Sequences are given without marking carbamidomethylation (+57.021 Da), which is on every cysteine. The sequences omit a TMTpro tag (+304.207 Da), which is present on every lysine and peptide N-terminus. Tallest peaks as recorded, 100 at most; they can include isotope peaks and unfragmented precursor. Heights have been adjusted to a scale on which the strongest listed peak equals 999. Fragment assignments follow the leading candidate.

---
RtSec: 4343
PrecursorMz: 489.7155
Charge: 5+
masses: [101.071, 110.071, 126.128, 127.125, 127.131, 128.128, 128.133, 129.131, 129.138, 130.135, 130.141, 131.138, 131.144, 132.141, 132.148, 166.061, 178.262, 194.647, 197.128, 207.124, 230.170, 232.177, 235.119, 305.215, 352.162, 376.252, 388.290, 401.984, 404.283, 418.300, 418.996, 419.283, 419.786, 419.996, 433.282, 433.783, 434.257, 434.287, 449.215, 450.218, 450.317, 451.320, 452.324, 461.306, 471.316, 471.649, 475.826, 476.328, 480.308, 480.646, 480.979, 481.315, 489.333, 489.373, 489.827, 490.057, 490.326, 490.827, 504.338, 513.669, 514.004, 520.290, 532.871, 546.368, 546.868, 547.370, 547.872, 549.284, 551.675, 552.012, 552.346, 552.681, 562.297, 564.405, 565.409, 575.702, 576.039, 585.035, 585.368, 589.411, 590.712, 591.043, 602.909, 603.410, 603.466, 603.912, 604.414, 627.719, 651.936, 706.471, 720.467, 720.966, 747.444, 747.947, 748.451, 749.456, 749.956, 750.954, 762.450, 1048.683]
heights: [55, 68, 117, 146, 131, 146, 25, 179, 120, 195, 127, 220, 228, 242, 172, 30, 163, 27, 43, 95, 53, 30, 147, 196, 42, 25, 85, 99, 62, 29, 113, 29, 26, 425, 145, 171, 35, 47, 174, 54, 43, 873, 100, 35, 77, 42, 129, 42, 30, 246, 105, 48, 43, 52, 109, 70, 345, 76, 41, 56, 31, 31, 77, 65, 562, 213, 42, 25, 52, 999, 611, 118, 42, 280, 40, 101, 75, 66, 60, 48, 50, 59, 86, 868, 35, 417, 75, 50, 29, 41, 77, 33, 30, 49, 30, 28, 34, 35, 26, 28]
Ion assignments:
| m/z | ion |
|---|---|
| 451.320 | y1 +K |
| 564.405 | y2 +L |
| 434.257 | b1 +E |
| 433.783 | b2^2 +K |
| 546.868 | b4^2 +LI |
| 603.410 | b5^2 +L |
| 651.936 | b6^2 +P |
| 720.467 | b7^2 +H |
| 480.646 | b7^3 |
| 513.669 | b8^3 +V |
| 552.012 | b9^3 +D |
| 585.035 | b10^3 +V |
| 627.719 | b11^3 +Q |
| 207.124 | PH-28 internal |
| 235.119 | PH internal |
| 352.162 | HVD internal |
| 449.215 | PHVD internal |
| 101.071 | immonium Q |
| 110.071 | immonium H |
| 305.215 | cleaved tag |
| 126.128 | tag reporter |
| 127.125 | tag reporter |
| 127.131 | tag reporter |
| 128.128 | tag reporter |
| 128.133 | tag reporter |
| 129.131 | tag reporter |
| 129.138 | tag reporter |
| 130.135 | tag reporter |
| 130.141 | tag reporter |
| 131.138 | tag reporter |
| 131.144 | tag reporter |
| 132.141 | tag reporter |
| 132.148 | tag reporter |
| 434.287 | b2^2 M+1 |
| 450.218 | PHVD internal M+1 |
| 452.324 | y1 M+1 |
| 480.979 | b7^3 M+1 |
| 481.315 | b7^3 M+2 |
| 514.004 | b8^3 M+1 |
| 547.370 | b4^2 M+1 |
| 547.872 | b4^2 M+2 |
| 552.346 | b9^3 M+1 |
| 552.681 | b9^3 M+2 |
| 565.409 | y2 M+1 |
| 585.368 | b10^3 M+1 |
| 603.912 | b5^2 M+1 |
| 604.414 | b5^2 M+2 |
| 720.966 | b7^2 M+1 |
Top candidate: EKLILPHVDVQLK
Match confidence: 99%
Other contenders: nothing close
Chemical formula: C95[13C]21H197N21[15N]6O28; Calculated mass: 2443.5348 Da; Mass error: +2.6 ppm; Bond coverage: 11 of 12; Precursor neutral mass: 2443.541 Da

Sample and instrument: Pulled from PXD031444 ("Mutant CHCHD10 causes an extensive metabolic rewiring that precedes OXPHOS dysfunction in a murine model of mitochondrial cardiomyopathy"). The sample originates from Mus musculus. Recorded for this sample: material: heart. The proteins were cleaved with trypsin. MS instrument: Orbitrap Fusion Lumos | fragmentation: HCD.